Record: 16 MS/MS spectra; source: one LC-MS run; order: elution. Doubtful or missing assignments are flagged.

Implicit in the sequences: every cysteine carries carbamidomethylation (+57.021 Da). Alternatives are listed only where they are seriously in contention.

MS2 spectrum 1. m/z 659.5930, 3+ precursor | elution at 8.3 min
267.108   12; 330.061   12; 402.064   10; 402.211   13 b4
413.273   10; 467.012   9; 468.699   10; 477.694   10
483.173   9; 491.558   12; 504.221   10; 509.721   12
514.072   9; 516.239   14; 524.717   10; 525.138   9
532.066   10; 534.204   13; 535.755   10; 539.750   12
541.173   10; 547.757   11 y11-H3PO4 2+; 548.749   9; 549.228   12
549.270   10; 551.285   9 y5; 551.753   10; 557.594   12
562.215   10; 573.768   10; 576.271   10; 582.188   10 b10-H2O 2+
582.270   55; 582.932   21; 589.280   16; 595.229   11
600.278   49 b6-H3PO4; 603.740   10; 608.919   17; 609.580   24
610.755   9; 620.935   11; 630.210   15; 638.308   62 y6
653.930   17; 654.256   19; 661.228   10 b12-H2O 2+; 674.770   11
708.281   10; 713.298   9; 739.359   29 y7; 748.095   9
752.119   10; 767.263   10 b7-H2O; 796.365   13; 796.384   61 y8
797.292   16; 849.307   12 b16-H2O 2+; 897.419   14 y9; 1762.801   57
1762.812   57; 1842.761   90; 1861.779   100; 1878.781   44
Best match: SRTGS[Phospho]ESS[Phospho]QTGTSTTSSR
How sure: 0.45
Alternatives: SRTGS[Phospho]ES[Phospho]SQTGTSTTSSR (0.15); SRTGSES[Phospho]S[Phospho]QTGTSTTSSR (0.10); S[Phospho]RTGSESS[Phospho]QTGTSTTSSR (0.05)
These differ only in where the modification sits.

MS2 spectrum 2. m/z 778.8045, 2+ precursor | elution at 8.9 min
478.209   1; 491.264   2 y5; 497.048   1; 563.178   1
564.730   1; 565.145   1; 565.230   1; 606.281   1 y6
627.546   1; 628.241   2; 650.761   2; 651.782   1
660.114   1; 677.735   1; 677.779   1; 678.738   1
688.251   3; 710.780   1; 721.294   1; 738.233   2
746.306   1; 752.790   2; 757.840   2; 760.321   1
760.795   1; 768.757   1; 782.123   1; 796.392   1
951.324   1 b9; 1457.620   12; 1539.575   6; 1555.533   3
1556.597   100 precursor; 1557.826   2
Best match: HNSGSS[Phospho]SVDDGSATR
How sure: 0.20
Alternatives: HNSGSSS[Phospho]VDDGSATR (0.15); HNSGS[Phospho]SSVDDGSATR (0.15); HNS[Phospho]GSSSVDDGSATR (0.10)
These differ only in where the modification sits.

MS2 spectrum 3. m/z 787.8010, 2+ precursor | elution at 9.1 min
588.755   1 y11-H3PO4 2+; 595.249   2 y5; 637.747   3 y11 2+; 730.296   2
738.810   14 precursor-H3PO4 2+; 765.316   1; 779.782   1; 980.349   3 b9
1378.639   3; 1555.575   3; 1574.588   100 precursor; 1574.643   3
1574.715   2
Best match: GNEPGSDRS[Phospho]PS[Phospho]PSK
How sure: 0.30
Alternatives: GNEPGS[Phospho]DRSPS[Phospho]PSK (0.15); GNEPGSDRS[Phospho]PSPS[Phospho]K (0.10); GNEPGS[Phospho]DRSPSPS[Phospho]K (0.05)
These differ only in where the modification sits.

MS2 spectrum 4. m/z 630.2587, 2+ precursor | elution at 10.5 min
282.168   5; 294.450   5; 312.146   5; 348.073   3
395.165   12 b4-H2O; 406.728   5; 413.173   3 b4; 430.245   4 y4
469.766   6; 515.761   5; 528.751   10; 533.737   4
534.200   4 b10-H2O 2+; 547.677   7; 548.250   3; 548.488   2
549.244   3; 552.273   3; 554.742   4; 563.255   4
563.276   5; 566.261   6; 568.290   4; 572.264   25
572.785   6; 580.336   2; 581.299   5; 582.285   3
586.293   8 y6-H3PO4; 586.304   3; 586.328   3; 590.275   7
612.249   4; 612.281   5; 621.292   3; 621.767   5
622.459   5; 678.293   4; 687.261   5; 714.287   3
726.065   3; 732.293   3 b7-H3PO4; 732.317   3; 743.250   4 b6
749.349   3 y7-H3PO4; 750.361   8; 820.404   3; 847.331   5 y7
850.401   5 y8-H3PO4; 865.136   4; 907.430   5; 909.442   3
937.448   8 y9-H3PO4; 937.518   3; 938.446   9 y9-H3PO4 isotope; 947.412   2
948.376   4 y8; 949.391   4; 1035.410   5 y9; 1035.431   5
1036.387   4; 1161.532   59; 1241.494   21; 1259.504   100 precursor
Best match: SHSTYS[Phospho]STPGR
How sure: 0.40
Alternatives: SHSTYSS[Phospho]TPGR (0.40); SHSTYSST[Phospho]PGR (0.10)
These differ only in where the modification sits.

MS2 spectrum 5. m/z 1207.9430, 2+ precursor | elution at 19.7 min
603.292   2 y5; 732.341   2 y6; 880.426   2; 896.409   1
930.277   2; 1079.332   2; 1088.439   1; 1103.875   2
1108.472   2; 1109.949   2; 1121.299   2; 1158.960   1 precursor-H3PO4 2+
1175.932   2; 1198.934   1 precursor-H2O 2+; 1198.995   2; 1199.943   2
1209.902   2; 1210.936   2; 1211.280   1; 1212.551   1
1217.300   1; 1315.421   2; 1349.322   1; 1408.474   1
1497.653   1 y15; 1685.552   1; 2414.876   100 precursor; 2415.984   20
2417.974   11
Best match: EDSCS[Phospho]GSDAGSAAGSTYEPSPM[Oxidation]R
How sure: 0.15
Alternatives: EDS[Phospho]CSGSDAGSAAGSTYEPSPM[Oxidation]R (0.15); EDSCSGS[Phospho]DAGSAAGSTYEPSPM[Oxidation]R (0.15); EDSCSGSDAGSAAGS[Phospho]TYEPSPM[Oxidation]R (0.05)
These differ only in where the modification sits.

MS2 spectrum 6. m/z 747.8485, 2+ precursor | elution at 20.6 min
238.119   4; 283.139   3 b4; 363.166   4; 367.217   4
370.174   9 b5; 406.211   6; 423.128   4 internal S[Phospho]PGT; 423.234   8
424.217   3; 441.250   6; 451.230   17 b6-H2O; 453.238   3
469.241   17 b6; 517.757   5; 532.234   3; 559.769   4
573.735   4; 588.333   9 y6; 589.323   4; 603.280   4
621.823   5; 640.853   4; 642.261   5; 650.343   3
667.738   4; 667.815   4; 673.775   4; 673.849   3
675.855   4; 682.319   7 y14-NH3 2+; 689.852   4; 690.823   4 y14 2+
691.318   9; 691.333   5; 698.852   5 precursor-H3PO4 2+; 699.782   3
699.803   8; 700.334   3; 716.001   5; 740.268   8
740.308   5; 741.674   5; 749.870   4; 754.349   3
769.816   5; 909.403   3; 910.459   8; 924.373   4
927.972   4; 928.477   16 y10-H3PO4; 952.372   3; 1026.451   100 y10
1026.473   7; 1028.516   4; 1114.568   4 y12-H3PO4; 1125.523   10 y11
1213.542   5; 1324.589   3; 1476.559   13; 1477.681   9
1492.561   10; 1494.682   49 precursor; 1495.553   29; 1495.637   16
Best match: GGPASVPSSS[Phospho]PGTSVK
How sure: 0.60
Alternatives: GGPASVPSS[Phospho]SPGTSVK (0.20); GGPASVPS[Phospho]SSPGTSVK (0.10)
These differ only in where the modification sits.

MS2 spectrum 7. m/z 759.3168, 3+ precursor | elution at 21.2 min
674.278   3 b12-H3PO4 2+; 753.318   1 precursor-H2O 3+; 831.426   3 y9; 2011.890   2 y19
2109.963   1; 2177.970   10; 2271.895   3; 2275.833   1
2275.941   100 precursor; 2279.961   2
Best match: S[Phospho]PSHSSSNRPFT[Phospho]PPTSTGGSK
How sure: 0.20
Alternatives: S[Phospho]PSHS[Phospho]SSNRPFTPPTSTGGSK (0.05); S[Phospho]PS[Phospho]HSSSNRPFTPPTSTGGSK (0.05)
These differ only in where the modification sits.

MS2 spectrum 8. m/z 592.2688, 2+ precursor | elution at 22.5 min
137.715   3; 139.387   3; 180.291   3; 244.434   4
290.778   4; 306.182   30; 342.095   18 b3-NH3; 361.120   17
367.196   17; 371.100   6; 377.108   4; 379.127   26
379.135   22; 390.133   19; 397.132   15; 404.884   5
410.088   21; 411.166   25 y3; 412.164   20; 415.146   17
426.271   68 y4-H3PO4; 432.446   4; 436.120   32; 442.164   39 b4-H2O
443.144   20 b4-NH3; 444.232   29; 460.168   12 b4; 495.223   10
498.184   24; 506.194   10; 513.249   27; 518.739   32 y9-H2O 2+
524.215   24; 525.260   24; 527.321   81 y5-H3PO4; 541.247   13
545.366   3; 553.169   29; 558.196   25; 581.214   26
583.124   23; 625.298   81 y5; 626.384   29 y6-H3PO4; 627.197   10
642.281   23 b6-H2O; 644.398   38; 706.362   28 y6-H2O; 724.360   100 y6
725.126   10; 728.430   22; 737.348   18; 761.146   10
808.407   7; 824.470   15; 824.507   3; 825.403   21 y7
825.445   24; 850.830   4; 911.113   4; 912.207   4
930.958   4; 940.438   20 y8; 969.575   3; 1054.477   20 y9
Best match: ENDTVTIS[Phospho]PK
How sure: 0.99

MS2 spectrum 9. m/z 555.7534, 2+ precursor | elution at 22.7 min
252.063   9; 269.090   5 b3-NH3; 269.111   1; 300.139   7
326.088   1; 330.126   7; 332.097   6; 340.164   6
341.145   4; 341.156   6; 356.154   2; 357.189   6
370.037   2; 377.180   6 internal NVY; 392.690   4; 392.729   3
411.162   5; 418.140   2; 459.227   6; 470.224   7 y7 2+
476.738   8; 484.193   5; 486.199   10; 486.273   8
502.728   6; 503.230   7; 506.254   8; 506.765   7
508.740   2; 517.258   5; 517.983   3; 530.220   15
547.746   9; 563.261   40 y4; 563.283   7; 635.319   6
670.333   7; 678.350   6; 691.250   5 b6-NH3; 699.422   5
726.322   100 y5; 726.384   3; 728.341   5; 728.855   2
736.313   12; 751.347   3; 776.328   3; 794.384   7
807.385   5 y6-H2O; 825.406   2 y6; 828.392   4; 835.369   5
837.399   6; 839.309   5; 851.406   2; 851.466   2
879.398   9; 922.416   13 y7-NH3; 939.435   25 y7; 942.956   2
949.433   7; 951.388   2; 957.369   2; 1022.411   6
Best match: GNNVYCLDR
How sure: 0.99

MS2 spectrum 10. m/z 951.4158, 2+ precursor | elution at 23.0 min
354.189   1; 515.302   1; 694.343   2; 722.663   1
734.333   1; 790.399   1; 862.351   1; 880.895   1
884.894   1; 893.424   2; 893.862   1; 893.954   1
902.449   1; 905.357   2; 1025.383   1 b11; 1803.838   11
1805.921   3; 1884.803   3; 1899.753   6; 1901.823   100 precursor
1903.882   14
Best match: AAGMSSPGAQS[Phospho]HPEELPR
How sure: 0.40
Alternatives: AAGMSS[Phospho]PGAQSHPEELPR (0.10); AAGMS[Phospho]SPGAQSHPEELPR (0.10)
These differ only in where the modification sits.

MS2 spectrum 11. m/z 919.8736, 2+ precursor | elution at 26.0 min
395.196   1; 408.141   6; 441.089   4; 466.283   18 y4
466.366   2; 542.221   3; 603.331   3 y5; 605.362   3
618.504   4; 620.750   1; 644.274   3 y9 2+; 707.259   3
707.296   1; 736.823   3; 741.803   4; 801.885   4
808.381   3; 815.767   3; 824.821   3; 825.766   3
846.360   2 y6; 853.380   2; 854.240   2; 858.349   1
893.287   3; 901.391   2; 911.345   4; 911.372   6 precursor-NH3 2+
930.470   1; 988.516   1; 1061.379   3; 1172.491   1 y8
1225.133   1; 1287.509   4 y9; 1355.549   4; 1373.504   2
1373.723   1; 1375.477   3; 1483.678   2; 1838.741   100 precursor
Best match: STAYEDYYY[Phospho]HPPPR
How sure: 0.75
Alternatives: STAYEDY[Phospho]YYHPPPR (0.10)
These differ only in where the modification sits.

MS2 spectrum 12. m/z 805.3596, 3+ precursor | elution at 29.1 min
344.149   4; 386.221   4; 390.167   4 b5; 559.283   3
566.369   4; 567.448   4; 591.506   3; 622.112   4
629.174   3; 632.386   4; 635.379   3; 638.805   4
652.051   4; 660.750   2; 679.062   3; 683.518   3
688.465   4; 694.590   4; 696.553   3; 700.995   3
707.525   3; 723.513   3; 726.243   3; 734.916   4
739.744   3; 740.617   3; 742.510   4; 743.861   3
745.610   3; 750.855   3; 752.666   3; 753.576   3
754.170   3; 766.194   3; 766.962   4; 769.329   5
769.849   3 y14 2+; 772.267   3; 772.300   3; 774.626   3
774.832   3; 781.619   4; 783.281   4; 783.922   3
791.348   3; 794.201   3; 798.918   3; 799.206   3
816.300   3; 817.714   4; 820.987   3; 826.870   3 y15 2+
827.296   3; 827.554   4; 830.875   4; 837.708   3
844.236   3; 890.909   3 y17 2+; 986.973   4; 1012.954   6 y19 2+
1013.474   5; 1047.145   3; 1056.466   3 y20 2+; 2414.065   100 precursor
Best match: TGSGSPFAGNS[Phospho]PAREGEQDAASLK
How sure: 0.45
Alternatives: TGSGSPFAGNSPAREGEQDAAS[Phospho]LK (0.15)
These differ only in where the modification sits.

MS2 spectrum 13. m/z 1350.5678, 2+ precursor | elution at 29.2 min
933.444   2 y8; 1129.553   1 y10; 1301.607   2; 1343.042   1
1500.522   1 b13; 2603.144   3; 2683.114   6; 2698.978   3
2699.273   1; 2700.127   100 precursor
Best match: QSATNLESEEDS[Phospho]EAPVDSTLNNNR
How sure: 0.20
Alternatives: QSATNLES[Phospho]EEDSEAPVDSTLNNNR (0.15); QS[Phospho]ATNLESEEDSEAPVDSTLNNNR (0.15); QSAT[Phospho]NLESEEDSEAPVDSTLNNNR (0.05)
These differ only in where the modification sits.

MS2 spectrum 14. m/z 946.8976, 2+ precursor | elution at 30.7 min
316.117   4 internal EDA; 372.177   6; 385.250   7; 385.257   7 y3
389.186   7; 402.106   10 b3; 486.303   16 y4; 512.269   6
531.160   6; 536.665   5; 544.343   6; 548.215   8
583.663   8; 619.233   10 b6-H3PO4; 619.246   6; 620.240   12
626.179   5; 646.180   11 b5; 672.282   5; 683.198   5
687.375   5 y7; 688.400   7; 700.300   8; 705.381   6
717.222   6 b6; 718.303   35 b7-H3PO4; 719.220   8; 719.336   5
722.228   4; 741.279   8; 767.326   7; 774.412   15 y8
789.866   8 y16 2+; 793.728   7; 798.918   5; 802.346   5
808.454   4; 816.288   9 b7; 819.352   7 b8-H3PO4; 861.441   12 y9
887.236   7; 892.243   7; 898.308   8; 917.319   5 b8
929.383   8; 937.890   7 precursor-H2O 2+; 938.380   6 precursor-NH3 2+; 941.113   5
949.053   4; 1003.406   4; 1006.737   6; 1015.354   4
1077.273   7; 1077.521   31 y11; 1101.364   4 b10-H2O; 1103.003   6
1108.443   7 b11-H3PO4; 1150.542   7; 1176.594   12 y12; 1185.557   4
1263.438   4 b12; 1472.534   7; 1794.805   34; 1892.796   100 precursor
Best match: S[Phospho]FSEDAVTDSSGSGTLPR
How sure: 0.75
Alternatives: SFS[Phospho]EDAVTDSSGSGTLPR (0.20)
These differ only in where the modification sits.

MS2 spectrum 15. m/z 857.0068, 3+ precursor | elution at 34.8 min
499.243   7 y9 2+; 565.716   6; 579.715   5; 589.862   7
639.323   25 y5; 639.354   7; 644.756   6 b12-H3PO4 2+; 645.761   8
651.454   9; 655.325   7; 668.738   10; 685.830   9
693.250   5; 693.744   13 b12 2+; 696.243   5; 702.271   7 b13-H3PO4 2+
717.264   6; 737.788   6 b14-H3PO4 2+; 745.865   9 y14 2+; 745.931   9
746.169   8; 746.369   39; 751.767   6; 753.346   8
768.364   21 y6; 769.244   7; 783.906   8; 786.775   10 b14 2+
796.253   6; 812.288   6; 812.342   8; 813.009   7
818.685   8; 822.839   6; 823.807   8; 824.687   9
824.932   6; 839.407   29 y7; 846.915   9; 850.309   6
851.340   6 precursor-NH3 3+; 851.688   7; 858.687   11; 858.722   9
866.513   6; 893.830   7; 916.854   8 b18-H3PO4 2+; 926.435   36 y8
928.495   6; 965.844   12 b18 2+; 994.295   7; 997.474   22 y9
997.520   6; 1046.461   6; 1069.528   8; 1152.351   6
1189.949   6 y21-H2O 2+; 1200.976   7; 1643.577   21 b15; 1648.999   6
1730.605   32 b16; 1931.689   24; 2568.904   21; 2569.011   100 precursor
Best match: TATCHS[Phospho]SSS[Phospho]PPIDAASAEPYGFR
How sure: 0.15
Alternatives: T[Phospho]ATCHSSSS[Phospho]PPIDAASAEPYGFR (0.15); TATCHSSS[Phospho]S[Phospho]PPIDAASAEPYGFR (0.10); TATCHSS[Phospho]SS[Phospho]PPIDAASAEPYGFR (0.10)
These differ only in where the modification sits.

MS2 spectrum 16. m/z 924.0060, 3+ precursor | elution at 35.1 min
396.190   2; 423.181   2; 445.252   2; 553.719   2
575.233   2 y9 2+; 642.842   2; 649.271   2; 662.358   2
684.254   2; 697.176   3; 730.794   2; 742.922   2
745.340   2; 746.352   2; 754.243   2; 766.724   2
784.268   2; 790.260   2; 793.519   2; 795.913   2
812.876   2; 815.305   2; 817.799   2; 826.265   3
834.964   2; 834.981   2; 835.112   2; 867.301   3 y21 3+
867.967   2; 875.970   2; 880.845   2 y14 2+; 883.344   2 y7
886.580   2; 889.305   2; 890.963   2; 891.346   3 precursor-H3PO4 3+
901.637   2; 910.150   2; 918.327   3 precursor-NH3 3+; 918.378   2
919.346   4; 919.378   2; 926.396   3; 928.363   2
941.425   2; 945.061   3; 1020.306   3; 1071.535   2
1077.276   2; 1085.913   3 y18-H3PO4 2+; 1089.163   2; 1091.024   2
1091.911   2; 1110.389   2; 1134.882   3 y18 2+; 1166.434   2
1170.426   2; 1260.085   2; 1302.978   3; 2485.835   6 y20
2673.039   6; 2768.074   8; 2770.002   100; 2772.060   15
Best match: GLNGCES[Phospho]PDADDYFEHS[Phospho]PLSEDR
How sure: 0.40
Alternatives: GLNGCES[Phospho]PDADDYFEHSPLS[Phospho]EDR (0.15)
These differ only in where the modification sits.

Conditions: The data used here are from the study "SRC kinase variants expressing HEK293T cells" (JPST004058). Biological source: Homo sapiens. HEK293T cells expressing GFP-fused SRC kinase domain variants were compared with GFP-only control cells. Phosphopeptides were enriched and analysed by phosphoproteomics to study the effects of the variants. Proteins were cut into peptides with trypsin.